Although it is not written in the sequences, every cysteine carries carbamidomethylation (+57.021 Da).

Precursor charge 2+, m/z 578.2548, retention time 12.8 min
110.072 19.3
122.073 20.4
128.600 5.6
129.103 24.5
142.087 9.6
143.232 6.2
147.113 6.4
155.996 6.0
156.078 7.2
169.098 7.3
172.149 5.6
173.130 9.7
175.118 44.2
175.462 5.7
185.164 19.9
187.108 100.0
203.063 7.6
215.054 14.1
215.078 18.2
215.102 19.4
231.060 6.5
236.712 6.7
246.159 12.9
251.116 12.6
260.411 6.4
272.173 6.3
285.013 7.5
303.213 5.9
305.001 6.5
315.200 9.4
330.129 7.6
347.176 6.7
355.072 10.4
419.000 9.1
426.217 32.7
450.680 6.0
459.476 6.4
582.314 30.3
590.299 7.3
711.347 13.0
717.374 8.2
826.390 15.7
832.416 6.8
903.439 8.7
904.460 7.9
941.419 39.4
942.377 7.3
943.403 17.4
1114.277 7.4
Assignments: 175.118 [y(1)], 426.217 [y(4)], 582.314 [y(6)], 711.347 [y(7)], 826.390 [y(8)], 941.419 [y(9)], 215.102 [b(2)], 330.129 [b(3)], 347.176 [y(7)-H2O++], 187.108 [a(2)], 231.060 [DD internal], 110.072 [immonium H]
Likeliest peptide: DVDDEGVGGHR, very high
Formula: C45H70N16O20
Error: -0.2 ppm
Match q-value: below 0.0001

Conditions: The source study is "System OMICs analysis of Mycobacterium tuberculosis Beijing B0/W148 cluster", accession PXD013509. Biological source: Mycobacterium tuberculosis. Recorded for this sample: material: cells; medium: Middlebrook 7H9 with OADC; extract: whole-cell lysate, in-gel trypsin digest. Enzyme used for proteolysis: trypsin. Mass spectrometer used: Q Exactive.